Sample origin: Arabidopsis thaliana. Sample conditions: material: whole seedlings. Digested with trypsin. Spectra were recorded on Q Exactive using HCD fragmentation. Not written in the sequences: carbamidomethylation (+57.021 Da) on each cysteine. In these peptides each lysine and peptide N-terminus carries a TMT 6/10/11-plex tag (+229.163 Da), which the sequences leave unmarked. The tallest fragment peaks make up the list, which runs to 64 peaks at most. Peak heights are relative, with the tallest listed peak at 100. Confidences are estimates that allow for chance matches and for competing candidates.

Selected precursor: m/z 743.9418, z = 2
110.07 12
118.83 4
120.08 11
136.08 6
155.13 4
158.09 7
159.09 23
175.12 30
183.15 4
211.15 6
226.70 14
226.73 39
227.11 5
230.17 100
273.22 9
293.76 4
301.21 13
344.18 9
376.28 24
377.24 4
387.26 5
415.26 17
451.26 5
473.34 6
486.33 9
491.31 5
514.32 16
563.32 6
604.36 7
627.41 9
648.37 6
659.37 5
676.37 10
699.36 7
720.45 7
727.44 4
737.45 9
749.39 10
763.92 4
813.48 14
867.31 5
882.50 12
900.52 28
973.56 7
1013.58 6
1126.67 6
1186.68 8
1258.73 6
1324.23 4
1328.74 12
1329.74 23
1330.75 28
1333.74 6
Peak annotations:
- whole tag, 230.17
- y1, 175.12
- b7, 900.52
- imm(W), 159.09
- b2, 415.26
- b3, 514.32
- b6, 813.48
- b1, 301.21
- b7-H2O, 882.50
- a3, 486.33
- y2-NH3, 344.18
- a1, 273.22
- b4, 627.41
- y10, 1186.68
- y8, 973.56
- y1-NH3, 158.09
- b9, 1126.67
- a2, 387.26
- y6-H2O, 727.44
Sequences that fit:
1. ANVLDASILWR	secure
Elemental formula: C65[13C]4H112N17[15N]O18 | Monoisotopic mass: 1485.8507 Da | Mass error: +12.4 ppm | Explained intensity: 51% | Backbone bonds with an ion: 8 of 10 | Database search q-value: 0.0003 | Residues the ladder does not order: D5-A6